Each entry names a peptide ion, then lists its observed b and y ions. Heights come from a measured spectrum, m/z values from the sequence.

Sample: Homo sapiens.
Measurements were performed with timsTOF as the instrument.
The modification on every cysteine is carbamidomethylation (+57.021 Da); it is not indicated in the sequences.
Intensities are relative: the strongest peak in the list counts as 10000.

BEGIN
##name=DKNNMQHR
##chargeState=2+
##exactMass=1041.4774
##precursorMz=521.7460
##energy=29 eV
mass, rel_int, assignment
571.277, 10000, y4
685.320, 8477, y5
440.236, 7881, y3
799.363, 7217, y6
312.178, 5298, y2
END

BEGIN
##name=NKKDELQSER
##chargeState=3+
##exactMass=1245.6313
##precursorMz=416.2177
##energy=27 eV
mass, rel_int, assignment
876.406, 10000, y7
391.194, 9092, y3
566.801, 9092, y9^2
519.252, 8862, y4
761.379, 8521, y6
486.267, 8408, b4
728.394, 7158, b6
502.754, 6592, y8^2
615.310, 6138, b5
632.336, 3750, y5
END

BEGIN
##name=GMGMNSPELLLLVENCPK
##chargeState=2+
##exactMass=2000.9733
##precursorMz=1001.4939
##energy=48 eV
mass, rel_int, assignment
859.434, 10000, y7
377.131, 9067, b4
1030.470, 7881, b10
917.386, 7456, b9
746.350, 7373, y6
1085.602, 7290, y9
1424.782, 5762, y12
578.206, 5508, b6
972.518, 5171, y8
491.174, 5083, b5
246.091, 4492, b3
404.196, 4407, y3
675.259, 3728, b7
518.239, 3474, y4
1327.729, 2542, y11
647.282, 2288, y5
1511.814, 2034, y13
1198.686, 763, y10
END

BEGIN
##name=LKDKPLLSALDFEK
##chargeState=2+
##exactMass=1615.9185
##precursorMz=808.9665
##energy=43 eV
mass, rel_int, assignment
485.308, 10000, b4
423.224, 8999, y3
1132.625, 8599, y10
538.251, 6299, y4
1035.572, 6099, y9
695.445, 5801, b6
922.488, 4600, y8
357.213, 3999, b3
895.561, 1200, b8
809.404, 900, y7
END

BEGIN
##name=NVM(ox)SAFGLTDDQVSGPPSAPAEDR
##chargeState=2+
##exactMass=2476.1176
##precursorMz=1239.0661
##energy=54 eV
mass, rel_int, assignment
842.400, 10000, y8
745.348, 9277, y7
937.445, 8350, b9
587.278, 6909, y5
939.453, 6909, y9
1641.735, 6909, y16
996.474, 6802, y10
519.223, 6699, b5
361.154, 6289, b3
658.315, 6289, y6
490.226, 5464, y4
836.397, 5464, b8
1167.499, 5259, b11
448.186, 4226, b4
1083.506, 4021, y11
1182.575, 4021, y12
666.292, 2578, b6
1394.626, 928, b13
END

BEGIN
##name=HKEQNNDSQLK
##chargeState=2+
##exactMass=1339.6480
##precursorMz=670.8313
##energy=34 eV
mass, rel_int, assignment
866.375, 10000, b7
1194.550, 6553, b10
475.287, 5864, y4
818.400, 4482, y7
1075.501, 4138, y9
946.459, 2069, y8
END